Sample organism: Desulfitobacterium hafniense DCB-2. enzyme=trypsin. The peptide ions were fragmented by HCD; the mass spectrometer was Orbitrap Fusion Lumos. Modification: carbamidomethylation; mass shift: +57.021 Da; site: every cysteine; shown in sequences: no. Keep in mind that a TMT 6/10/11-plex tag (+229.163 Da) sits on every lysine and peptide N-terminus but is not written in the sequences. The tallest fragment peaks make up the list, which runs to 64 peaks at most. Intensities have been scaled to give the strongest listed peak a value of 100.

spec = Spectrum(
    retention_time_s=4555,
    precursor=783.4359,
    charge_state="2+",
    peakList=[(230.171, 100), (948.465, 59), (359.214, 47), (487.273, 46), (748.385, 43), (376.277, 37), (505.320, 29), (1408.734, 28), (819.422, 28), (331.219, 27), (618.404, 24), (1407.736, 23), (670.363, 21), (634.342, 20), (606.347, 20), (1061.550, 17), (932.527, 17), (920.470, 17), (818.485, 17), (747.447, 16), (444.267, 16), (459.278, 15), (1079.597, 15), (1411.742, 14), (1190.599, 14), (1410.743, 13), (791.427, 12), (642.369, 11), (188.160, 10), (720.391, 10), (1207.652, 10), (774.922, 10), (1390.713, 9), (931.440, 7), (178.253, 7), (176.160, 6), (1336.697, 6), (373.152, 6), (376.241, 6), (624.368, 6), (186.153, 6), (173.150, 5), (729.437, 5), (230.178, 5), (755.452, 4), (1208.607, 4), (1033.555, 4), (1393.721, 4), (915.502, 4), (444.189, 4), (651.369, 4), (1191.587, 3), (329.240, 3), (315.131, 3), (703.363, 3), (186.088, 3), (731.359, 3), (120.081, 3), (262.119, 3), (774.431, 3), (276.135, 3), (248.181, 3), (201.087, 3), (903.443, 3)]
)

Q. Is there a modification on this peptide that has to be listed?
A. No.

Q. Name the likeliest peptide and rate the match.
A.
1. EQFNAEIEK 99%

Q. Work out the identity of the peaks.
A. {"376.277": "y1+", "505.320": "y2+", "618.404": "y3+", "747.447": "y4+", "818.485": "y5+", "932.527": "y6+", "1079.597": "y7+", "1207.652": "y8+", "359.214": "b1+", "487.273": "b2+", "634.342": "b3+", "748.385": "b4+", "819.422": "b5+", "948.465": "b6+", "1061.550": "b7+", "1190.599": "b8+", "729.437": "y4-H2O+", "915.502": "y6-NH3+", "731.359": "b4-NH3+", "931.440": "b6-NH3+", "331.219": "a1+", "459.278": "a2+", "606.347": "a3+", "720.391": "a4+", "791.427": "a5+", "920.470": "a6+", "1033.555": "a7+", "774.431": "p-H2O++", "774.922": "p-NH3++", "186.088": "internal-NA", "201.087": "internal-AE", "262.119": "internal-FN", "276.135": "internal-QF", "315.131": "internal-NAE", "120.081": "imm(F)", "230.171": "tag ion"}

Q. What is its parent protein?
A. Addiction module antitoxin, RelB/DinJ family (Dhaf_3445, B8FPN1), residues 67 to 75.

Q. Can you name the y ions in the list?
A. y1, y2, y3, y4, y5, y6, y7 and y8.

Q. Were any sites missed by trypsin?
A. Missed cleavages: none.

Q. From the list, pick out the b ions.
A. b1, b2, b3, b4, b5, b6, b7 and b8.